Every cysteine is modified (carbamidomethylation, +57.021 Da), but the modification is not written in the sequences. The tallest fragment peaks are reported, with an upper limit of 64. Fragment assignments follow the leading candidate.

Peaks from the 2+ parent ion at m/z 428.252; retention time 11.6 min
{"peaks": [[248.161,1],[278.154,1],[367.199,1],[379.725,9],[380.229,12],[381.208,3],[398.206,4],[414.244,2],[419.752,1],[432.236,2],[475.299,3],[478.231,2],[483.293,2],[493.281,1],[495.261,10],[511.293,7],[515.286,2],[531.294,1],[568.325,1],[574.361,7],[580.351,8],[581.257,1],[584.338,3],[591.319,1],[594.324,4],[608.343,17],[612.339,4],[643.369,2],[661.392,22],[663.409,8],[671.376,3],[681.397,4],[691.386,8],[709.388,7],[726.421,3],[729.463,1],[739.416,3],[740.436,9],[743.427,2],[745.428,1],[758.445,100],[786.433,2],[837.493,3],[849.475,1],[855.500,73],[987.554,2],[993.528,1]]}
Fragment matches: 248.161 [y(2)] | 574.361 [y(5)] | 661.392 [y(6)] | 758.445 [y(7)] | 379.725 [y(7)^2] | 381.208 [b(4)] | 495.261 [b(5)] | 608.343 [b(6)] | 709.388 [b(7)] | 740.436 [y(7)-H2O] | 478.231 [b(5)-NH3] | 591.319 [b(6)-NH3] | 691.386 [b(7)-H2O] | 580.351 [a(6)] | 681.397 [a(7)] | 855.500 [parent] | 398.206 [internal PSVN] | 511.293 [internal PSVNL] | 612.339 [internal PSVNLT]
Proposed sequence: PPSVNLTK, probability 99%
PTMs: none; Explained intensity: 81%; Bonds covered: 7 of 7; Precursor neutral mass: 854.489 Da; Residues the ladder does not order: none

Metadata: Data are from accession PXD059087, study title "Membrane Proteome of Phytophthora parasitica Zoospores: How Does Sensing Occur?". Sample origin: Phytophthora nicotianae. Protein cleavage by trypsin. Instrument | timsTOF Pro.